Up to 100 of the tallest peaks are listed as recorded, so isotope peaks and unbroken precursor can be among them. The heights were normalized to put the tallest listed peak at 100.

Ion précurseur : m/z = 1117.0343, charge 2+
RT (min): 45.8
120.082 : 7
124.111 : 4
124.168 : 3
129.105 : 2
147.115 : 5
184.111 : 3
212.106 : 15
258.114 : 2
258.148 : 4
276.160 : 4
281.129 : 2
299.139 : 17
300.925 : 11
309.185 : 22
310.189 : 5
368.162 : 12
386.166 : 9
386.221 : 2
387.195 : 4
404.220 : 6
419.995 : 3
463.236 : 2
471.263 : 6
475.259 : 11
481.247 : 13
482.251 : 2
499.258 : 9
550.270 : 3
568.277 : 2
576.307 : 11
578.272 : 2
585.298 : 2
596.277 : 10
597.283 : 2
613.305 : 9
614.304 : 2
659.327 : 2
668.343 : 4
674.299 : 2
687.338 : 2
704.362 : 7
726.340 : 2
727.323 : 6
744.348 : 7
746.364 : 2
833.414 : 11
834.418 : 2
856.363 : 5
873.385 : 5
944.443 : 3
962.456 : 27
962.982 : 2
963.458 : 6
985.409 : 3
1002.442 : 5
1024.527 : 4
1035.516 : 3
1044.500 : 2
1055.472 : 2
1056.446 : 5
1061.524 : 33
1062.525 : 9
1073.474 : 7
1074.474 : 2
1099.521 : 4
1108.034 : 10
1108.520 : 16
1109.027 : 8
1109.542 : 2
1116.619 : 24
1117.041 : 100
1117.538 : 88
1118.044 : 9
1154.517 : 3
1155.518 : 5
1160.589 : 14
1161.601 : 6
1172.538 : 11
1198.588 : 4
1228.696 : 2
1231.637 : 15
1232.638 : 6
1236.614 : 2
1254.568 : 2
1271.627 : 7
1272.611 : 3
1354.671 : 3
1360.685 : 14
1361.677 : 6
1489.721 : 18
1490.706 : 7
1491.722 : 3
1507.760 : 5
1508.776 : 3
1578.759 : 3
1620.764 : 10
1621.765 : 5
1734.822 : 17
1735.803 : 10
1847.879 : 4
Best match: PNSSINMEEAVVEEQTAQEK
Confidence in the match: 0.99
Chemical formula: C91H149N25O38S
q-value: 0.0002
Precursor neutral mass: 2232.054 Da
Order not fixed by the main ion series: P1-N2
Peak annotations:
mz,ion
147.115,y(1)
276.160,y(2)
404.220,y(3)
475.259,y(4)
576.307,y(5)
704.362,y(6)
833.414,y(7)
962.456,y(8)
1061.524,y(9)
1160.589,y(10)
1231.637,y(11)
1360.685,y(12)
1489.721,y(13)
1620.764,y(14)
1734.822,y(15)
1847.879,y(16)
212.106,b(2)
299.139,b(3)
386.166,b(4)
499.258,b(5)
613.305,b(6)
744.348,b(7)
873.385,b(8)
1002.442,b(9)
1073.474,b(10)
1172.538,b(11)
1271.627,b(12)
129.105,y(1)-H2O
258.148,y(2)-H2O
387.195,y(3)-NH3
687.338,y(6)-NH3
944.443,y(8)-H2O
1044.500,y(9)-NH3
281.129,b(3)-H2O
368.162,b(4)-H2O
481.247,b(5)-H2O
596.277,b(6)-NH3
726.340,b(7)-H2O
727.323,b(7)-NH3
856.363,b(8)-NH3
985.409,b(9)-NH3
1055.472,b(10)-H2O
1056.446,b(10)-NH3
1154.517,b(11)-H2O
1155.518,b(11)-NH3
1254.568,b(12)-NH3
184.111,a(2)
471.263,a(5)
1108.034,precursor-H2O 2+
1108.520,precursor-NH3 2+
1117.041,precursor 2+
258.114,int. EQ
482.251,b(5)-H2O iso1
597.283,b(6)-NH3 iso1
614.304,b(6) iso1
834.418,y(7) iso1
963.458,y(8) iso1
1062.525,y(9) iso1
1074.474,b(10) iso1
1109.027,precursor-NH3 2+ iso1
1117.538,precursor 2+ iso1
1118.044,precursor 2+ iso2
1161.601,y(10) iso1
1232.638,y(11) iso1
1621.765,y(14) iso1

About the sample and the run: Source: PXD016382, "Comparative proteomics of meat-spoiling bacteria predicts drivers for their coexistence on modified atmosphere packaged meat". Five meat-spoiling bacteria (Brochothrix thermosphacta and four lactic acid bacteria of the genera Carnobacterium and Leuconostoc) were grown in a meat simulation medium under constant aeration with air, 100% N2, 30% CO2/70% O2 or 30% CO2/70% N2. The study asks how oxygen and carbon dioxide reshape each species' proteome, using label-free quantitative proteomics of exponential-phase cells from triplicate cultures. Sample details: material: bacterial cells; medium: meat simulation medium; time: exponential growth phase. Enzymatic digestion was performed using trypsin. Precursors were fragmented using HCD; instrument: Q Exactive HF-X.